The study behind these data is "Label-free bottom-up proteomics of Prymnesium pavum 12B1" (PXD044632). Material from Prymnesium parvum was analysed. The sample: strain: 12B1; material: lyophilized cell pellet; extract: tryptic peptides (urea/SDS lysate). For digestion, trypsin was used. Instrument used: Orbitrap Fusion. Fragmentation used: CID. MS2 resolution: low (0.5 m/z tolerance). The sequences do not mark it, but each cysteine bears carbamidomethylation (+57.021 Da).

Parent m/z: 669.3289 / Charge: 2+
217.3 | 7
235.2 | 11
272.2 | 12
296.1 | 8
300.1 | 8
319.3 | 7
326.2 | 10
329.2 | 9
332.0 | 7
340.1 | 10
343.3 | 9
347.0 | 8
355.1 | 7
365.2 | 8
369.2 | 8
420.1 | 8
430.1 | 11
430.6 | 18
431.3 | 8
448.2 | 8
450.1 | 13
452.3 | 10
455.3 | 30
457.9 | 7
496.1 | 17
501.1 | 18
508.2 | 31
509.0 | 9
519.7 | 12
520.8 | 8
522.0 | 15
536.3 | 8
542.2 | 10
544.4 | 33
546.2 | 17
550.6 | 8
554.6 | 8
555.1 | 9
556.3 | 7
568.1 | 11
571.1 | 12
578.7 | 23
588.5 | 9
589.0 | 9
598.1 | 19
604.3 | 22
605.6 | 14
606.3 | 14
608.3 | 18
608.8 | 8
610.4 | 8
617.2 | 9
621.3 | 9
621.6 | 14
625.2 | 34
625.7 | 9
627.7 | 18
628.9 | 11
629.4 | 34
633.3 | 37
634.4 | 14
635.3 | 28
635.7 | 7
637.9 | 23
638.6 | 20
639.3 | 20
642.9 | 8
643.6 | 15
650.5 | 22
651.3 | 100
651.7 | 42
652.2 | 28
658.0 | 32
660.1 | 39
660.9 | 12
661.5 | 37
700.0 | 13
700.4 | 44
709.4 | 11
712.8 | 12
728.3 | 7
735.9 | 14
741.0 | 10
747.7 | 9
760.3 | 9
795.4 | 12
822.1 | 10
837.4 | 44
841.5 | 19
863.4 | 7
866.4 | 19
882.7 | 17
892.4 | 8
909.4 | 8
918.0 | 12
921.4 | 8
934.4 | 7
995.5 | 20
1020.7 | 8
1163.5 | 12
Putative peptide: AAEASAHAQATGPR - 99%
Molecular formula: C54H88N20O20
Calculated mass: 1336.6484 Da
Intensity explained: 15%
Bond coverage: 6 of 13
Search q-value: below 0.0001
Taxon: Prymnesium parvum
Residues whose order the peaks leave open: A1-A4, S5-A6, Q9-T11, G12-P13
Assigned peaks:
272.2 b3 or y2
329.2 y3
343.3 b4
629.4 y6
660.1 parent-H2O²⁺
700.4 y7
709.4 b8
837.4 y8
995.5 y10
1163.5 b13